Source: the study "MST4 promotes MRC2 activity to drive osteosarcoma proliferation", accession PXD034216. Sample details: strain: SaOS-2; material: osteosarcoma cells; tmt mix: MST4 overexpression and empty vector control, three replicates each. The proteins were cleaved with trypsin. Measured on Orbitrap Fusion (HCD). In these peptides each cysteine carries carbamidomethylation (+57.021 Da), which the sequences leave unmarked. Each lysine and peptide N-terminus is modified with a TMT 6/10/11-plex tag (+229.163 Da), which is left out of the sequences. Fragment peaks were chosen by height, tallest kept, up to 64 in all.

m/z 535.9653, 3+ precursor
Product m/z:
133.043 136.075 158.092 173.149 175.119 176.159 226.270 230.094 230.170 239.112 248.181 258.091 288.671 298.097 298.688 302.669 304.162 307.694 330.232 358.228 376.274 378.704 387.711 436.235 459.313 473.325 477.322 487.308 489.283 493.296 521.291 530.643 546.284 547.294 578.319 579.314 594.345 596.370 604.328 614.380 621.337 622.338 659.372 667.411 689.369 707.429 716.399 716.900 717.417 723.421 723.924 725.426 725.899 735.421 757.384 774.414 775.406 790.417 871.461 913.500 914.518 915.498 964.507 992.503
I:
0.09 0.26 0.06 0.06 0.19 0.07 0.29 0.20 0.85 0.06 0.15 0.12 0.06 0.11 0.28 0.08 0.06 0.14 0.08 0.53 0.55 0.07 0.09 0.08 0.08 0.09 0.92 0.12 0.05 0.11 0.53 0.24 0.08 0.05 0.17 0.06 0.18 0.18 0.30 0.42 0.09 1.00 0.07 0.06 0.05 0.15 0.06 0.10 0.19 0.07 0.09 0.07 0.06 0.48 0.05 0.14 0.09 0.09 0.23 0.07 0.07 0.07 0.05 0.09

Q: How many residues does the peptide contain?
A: Number of residues: 9.

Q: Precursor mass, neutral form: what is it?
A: 1604.874 Da, the result of (m/z minus 1.00728) times 3.

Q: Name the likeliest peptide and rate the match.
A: QYTIPCHTK
Conf.: confident, 99%
Alternative assignments: none

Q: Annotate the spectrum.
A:
immonium C(cam): 133.04
immonium Y: 136.08
int PC-CO: 230.09
tag ion: 230.17
int HT: 239.11
int PC: 258.09
int CH: 298.10
y3-H2O²⁺: 298.69
y3²⁺: 307.69
a1: 330.23
b1: 358.23
y1: 376.27
y4-H2O²⁺: 378.70
y4²⁺: 387.71
y5²⁺: 436.24
y2-H2O: 459.31
y2: 477.32
a2: 493.30
b2: 521.29
a3: 594.35
y3-H2O: 596.37
b3-H2O: 604.33
y3: 614.38
b3: 622.34
a4: 707.43
b4-H2O: 717.42
b4: 735.42
y4-NH3: 757.38
y4: 774.41
y5: 871.46
a6: 964.51
b6: 992.50